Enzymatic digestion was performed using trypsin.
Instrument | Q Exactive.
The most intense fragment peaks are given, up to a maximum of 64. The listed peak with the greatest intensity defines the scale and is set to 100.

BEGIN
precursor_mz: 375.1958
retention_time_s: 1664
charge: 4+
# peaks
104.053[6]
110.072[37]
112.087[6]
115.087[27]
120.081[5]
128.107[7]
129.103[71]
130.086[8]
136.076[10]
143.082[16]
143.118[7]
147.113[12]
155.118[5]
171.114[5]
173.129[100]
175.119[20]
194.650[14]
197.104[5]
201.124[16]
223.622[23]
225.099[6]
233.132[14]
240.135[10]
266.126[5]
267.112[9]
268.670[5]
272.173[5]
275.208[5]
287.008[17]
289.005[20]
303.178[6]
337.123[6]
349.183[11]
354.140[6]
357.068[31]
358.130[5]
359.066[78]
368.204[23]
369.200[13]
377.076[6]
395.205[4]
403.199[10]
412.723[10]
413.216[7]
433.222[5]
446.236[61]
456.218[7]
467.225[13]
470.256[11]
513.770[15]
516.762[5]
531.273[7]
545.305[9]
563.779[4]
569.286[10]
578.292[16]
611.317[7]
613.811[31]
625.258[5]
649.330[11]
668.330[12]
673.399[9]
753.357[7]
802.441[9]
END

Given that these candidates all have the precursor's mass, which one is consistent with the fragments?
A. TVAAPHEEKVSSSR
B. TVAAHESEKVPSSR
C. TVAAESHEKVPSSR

Answer: C
Tally of matched b and y ions: 7 for A, 12 for B and 14 for C.

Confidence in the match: 99%
Marked peaks:
y1	175.119
y3	349.183
y4	446.236
y4(2+)	223.622
y5	545.305
y6	673.399
y7	802.441
y8(2+)	470.256
y9(2+)	513.770
y10(2+)	578.292
y11(2+)	613.811
y12(2+)	649.330
y12(3+)	433.222
b2	201.124
y10-H2O(2+)	569.286
a2	173.129
AA-CO internal	115.087
AA internal	143.082
VA-CO internal	143.118
VA internal	171.114
SH-CO internal	197.104
SH internal	225.099
ESH internal	354.140
HEK internal	395.205
H immonium	110.072
R-NH3 immonium	112.087